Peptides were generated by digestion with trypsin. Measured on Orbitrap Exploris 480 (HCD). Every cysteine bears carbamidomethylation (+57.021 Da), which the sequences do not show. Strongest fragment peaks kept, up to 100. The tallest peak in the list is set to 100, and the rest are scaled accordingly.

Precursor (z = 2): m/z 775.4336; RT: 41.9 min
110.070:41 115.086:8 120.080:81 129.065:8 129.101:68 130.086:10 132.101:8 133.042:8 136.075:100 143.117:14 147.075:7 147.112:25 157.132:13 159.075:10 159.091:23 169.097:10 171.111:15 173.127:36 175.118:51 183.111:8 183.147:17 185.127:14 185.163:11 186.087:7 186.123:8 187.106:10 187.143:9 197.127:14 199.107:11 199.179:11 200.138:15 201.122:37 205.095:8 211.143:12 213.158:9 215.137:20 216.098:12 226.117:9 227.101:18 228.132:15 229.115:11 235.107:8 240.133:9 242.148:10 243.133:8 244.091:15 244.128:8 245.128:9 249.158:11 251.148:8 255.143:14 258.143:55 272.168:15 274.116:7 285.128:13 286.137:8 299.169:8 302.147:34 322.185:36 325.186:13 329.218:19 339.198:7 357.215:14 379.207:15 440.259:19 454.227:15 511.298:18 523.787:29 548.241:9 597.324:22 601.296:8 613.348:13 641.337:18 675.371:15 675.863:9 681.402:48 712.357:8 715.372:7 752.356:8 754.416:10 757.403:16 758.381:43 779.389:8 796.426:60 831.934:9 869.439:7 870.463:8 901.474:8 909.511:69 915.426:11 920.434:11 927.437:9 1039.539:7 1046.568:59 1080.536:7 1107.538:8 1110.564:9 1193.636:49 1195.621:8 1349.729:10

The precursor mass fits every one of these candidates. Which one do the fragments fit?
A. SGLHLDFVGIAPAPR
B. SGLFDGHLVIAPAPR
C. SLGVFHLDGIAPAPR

C = SLGVFHLDGIAPAPR. For the b and y ions, the match counts are 8 for A, 6 for B and 19 for C.

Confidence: 0.90
Annotated peaks:
immonium H: 110.07
immonium F: 120.08
internal LG-CO: 143.12
internal IA-CO: 157.13
internal AP: 169.10
internal LG: 171.11
a2: 173.13
y1: 175.12
b2-H2O: 183.11
internal IA: 185.13
b2: 201.12
internal LD: 229.12
b3-H2O: 240.13
internal GIA: 242.15
internal HL: 251.15
y2-NH3: 255.14
b3: 258.14
y2: 272.17
internal LDG: 286.14
a4: 329.22
b4-H2O: 339.20
b4: 357.22
y4: 440.26
y5: 511.30
y10²⁺: 523.79
y11²⁺: 597.32
b6: 641.34
y13²⁺: 675.37
y7: 681.40
b7: 754.42
y8: 796.43
b8: 869.44
y9: 909.51
y10: 1046.57
y11: 1193.64
y13: 1349.73